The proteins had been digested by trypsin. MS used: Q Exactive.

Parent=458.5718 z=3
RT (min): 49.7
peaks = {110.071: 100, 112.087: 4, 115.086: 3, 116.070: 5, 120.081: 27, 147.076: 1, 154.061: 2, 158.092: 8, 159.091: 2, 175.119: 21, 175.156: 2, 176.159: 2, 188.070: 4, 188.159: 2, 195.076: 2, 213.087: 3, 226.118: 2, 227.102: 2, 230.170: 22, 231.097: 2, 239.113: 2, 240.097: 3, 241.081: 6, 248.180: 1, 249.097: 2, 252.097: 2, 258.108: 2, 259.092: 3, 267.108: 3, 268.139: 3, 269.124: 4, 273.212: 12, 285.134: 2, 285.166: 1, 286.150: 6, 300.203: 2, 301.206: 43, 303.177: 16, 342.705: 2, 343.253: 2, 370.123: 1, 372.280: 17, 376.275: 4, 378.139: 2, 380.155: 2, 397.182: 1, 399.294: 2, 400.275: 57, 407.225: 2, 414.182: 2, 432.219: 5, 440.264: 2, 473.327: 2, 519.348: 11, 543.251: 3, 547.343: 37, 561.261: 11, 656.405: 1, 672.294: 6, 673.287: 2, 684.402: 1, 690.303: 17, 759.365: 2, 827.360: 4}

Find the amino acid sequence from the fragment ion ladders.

The 3+ precursor at m/z 458.5718 corresponds to a neutral mass of 1372.694 Da.

y series, read from the C-terminus, starting from water plus a proton (19.018):
y1 175.119: +156.101 = R
y2 303.177: +128.058 = Q
y3 432.219: +129.042 = E
y4 561.261: +129.042 = E
y5 690.303: +129.042 = E
y6 827.360: +137.057 = H
Gap from the last y ion to MH+: 546.34 = a stretch that the mass alone does not identify

b fragments, read from the N-terminus, starting with one proton (1.007):
b1 301.206: +300.199 = A with the terminal +229.16
b2 400.275: +99.069 = V
b3 547.343: +147.068 = F
b4 684.402: +137.059 = H

The peptide matched here is [TMT6plex]-AVFHEEEQR; its mass is calculated as 1372.694 Da.

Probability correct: 99%
Matched peaks:
  110.071 imm. H
  112.087 imm. R-17
  120.081 imm. F
  158.092 y1-17
  175.119 y1
  230.170 cleaved tag
  231.097 int(EE-28)
  239.113 int(HE-28)
  240.097 int(EQ-18)
  241.081 int(EE-18)
  249.097 int(HE-18)
  258.108 int(EQ)
  259.092 int(EE)
  267.108 int(HE)
  273.212 a1
  285.134 int(FH)
  285.166 y2-18
  286.150 y2-17
  301.206 b1
  303.177 y2
  342.705 b4^2
  372.280 a2
  400.275 b2
  407.225 b5^2
  414.182 y6^2
  432.219 y3
  519.348 a3
  543.251 y4-18
  547.343 b3
  561.261 y4
  656.405 a4
  672.294 y5-18
  684.402 b4
  690.303 y5
  827.360 y6